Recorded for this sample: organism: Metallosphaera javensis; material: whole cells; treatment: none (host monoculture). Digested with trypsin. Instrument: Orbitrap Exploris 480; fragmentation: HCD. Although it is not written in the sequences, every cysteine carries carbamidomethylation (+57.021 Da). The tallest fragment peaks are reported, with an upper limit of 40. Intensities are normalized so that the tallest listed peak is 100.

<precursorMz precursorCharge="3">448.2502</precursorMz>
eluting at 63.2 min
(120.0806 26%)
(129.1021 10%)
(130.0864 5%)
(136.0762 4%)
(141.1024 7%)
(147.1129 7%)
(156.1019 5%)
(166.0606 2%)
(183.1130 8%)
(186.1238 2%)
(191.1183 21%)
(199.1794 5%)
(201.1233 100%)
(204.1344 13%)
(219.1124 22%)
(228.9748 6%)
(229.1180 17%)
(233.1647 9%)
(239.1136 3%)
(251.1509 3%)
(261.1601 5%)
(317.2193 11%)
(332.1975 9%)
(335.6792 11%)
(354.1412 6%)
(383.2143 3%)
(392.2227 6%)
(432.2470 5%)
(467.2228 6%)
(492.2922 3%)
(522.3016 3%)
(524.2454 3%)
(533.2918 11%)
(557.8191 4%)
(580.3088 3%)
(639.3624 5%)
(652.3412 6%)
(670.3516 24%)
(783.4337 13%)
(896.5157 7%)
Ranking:
- DLAFLIHTDLGK (near certain)
Chemical formula: C62H99N15O18
Monoisotopic mass: 1341.7293 Da
Precursor mass error: -0.4 ppm
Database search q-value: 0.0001
Residues the ladder does not order: D1-L2
Peaks accounted for:
(120.0806 26%) (immonium F)
(129.1021 10%) (y1-H2O)
(130.0864 5%) (y1-NH3)
(136.0762 4%) (unknown)
(141.1024 7%) (unknown)
(147.1129 7%) (y1)
(156.1019 5%) (unknown)
(166.0606 2%) (unknown)
(183.1130 8%) (unknown)
(186.1238 2%) (y2-H2O)
(191.1183 21%) (internal-AF-CO)
(199.1794 5%) (unknown)
(201.1233 100%) (a2)
(204.1344 13%) (y2)
(219.1124 22%) (internal-AF)
(228.9748 6%) (unknown)
(229.1180 17%) (b2)
(233.1647 9%) (internal-FL-CO)
(239.1136 3%) (internal-HT)
(251.1509 3%) (internal-IH)
(261.1601 5%) (internal-FL)
(317.2193 11%) (y3)
(332.1975 9%) (internal-LAF)
(335.6792 11%) (y6 2+)
(354.1412 6%) (internal-HTD)
(383.2143 3%) (y7-H2O 2+)
(392.2227 6%) (y7 2+)
(432.2470 5%) (y4)
(467.2228 6%) (internal-IHTD)
(492.2922 3%) (unknown)
(522.3016 3%) (y9 2+)
(524.2454 3%) (unknown)
(533.2918 11%) (y5)
(557.8191 4%) (y10 2+)
(580.3088 3%) (unknown)
(639.3624 5%) (unknown)
(652.3412 6%) (y6-H2O)
(670.3516 24%) (y6)
(783.4337 13%) (y7)
(896.5157 7%) (y8)